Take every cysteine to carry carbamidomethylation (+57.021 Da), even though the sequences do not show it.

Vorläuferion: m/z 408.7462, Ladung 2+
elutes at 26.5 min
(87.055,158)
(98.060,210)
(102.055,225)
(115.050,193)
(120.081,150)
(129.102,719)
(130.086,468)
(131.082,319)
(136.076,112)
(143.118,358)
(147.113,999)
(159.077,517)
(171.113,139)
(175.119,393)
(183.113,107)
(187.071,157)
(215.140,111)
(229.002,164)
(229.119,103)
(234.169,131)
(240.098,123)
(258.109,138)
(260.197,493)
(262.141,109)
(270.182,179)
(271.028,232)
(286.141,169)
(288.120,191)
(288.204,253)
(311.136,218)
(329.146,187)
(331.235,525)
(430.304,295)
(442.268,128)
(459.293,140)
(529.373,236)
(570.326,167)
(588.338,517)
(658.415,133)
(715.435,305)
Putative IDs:
* TGEVVAIK (about even)
* TGEVVALK (about even)
Observed mass: 815.478 Da
Annotation (first sequence): 102.06 immonium E; 129.10 y(1)-H2O; 130.09 y(1)-NH3; 131.08 a(2); 143.12 int VA-CO; 147.11 y(1); 159.08 b(2); 171.11 int VA; 187.07 int GE; 229.12 int EV; 260.20 y(2); 270.18 int VVA; 286.14 int GEV; 288.12 b(3); 331.24 y(3); 430.30 y(4); 529.37 y(5); 658.42 y(6); 715.44 y(7)

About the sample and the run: Recorded for this sample: organism: Colpophyllia natans; material: coral nubbin (tissue with skeleton). The peptides result from digestion with trypsin. The data come from Orbitrap Fusion Lumos.